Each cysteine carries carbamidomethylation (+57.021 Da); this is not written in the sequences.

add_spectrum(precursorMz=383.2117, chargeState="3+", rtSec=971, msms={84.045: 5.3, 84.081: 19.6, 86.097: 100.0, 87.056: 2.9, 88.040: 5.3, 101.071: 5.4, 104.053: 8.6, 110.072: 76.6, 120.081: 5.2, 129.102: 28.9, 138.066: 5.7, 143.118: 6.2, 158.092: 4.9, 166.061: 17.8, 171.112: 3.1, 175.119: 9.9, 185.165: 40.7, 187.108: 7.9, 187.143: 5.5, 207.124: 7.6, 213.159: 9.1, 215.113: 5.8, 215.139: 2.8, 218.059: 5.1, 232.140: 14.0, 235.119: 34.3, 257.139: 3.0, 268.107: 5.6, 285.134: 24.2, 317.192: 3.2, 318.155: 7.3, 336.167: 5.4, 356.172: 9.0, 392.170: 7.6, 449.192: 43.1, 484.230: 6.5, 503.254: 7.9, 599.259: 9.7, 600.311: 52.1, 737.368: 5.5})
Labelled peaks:
  175.119 y1 +R
  317.192 y3 +AA
  503.254 y5 +GE
  600.311 y6 +P
  737.368 y7 +H
  213.159 b2 +VI
  158.092 y1-NH3
  185.165 a2
  187.143 int(IT-CO)
  207.124 int(PH-CO)
  215.139 int(IT)
  235.119 int(PH)
  318.155 int(TPH-H2O)
  336.167 int(TPH)
  84.045 imm(E-H2O)
  86.097 imm(L/I)
  110.072 imm(H)
Plausible peptides:
1) VITPHPGEAAR (confidence 99%)
PTMs: none
Formula: C50H82N16O15
Monoisotopic mass: 1146.6146 Da
Precursor error: -1.1 ppm
Share of listed intensity explained: 60%
Bond coverage: 6 of 10
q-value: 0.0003
Observed mass: 1146.613 Da
Stretches of unproven order: V1-I2, T3-P4, G7-E8

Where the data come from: Source species: Escherichia coli. Sample conditions: run type: fraction series; material: cells; pool: peptides of all growth temperatures (37°C and 42°C); extract: high pH reversed-phase peptide fraction. Peptides were generated by digestion with trypsin. The mass spectrometer used for acquisition was Q Exactive.